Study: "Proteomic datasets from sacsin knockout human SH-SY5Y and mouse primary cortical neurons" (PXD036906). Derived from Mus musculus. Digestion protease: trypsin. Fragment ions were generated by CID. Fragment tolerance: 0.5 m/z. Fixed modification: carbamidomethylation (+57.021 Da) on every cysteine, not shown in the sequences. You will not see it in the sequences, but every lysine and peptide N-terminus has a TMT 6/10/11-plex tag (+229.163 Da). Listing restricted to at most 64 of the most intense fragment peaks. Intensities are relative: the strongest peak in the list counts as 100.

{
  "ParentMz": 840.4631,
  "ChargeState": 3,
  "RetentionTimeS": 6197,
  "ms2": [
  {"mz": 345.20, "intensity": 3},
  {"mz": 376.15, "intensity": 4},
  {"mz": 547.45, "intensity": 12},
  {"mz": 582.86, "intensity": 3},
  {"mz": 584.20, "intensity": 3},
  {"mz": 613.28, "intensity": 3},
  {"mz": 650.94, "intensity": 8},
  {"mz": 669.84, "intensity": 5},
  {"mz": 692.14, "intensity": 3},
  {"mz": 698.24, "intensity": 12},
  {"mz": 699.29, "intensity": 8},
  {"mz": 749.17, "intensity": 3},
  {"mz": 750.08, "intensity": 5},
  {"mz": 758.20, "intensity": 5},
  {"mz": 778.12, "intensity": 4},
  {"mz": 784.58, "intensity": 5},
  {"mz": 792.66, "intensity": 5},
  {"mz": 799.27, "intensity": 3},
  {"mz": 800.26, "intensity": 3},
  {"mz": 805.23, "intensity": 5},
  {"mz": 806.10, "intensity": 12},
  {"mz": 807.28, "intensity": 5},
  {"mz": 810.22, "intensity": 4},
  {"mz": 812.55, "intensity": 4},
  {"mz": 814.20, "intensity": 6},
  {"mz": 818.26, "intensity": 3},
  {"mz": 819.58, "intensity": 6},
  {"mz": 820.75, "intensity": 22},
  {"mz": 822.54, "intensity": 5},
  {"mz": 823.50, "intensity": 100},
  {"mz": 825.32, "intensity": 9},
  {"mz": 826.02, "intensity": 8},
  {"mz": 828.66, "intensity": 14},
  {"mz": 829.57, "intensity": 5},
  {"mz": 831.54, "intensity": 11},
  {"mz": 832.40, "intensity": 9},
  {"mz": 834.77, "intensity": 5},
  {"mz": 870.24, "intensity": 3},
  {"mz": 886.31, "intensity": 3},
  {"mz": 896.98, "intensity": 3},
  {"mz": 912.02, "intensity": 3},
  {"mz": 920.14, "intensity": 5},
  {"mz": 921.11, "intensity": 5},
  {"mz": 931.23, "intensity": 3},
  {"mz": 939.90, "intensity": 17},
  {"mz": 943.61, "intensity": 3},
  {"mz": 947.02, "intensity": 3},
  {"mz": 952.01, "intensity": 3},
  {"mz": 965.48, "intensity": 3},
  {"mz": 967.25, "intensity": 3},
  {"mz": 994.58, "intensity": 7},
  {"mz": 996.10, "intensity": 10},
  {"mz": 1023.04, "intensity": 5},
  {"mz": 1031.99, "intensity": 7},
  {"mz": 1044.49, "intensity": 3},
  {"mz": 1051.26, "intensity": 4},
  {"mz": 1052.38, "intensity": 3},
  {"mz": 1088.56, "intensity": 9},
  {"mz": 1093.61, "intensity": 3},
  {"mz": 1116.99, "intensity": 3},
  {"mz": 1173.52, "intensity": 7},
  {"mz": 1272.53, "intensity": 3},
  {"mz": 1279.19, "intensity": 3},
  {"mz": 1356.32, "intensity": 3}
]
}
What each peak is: 345.20 [y_3], 692.14 [y_6], 749.17 [y_7], 806.10 [y_8], 1051.26 [y_10], 582.86 [y_11^2], 584.20 [b_3], 698.24 [b_4], 994.58 [b_7], 1093.61 [b_8], 547.45 [b_8^2], 1088.56 [b_18^2], 807.28 [y_8 iso1], 1052.38 [y_10 iso1]
Matches:
  QLLNPAQVFDLMNGGPHLGLR	0.99
PTMs: only the fixed ones; Monoisotopic mass: 2518.3681 Da; Mass error: -0.3 ppm; Matched intensity: 18%; Species: Mus musculus; Neutral mass: 2518.367 Da; Order not shown by the fragments: Q1-L3, P5-Q7, F9-D10, M12-N13, P16-L18, G19-R21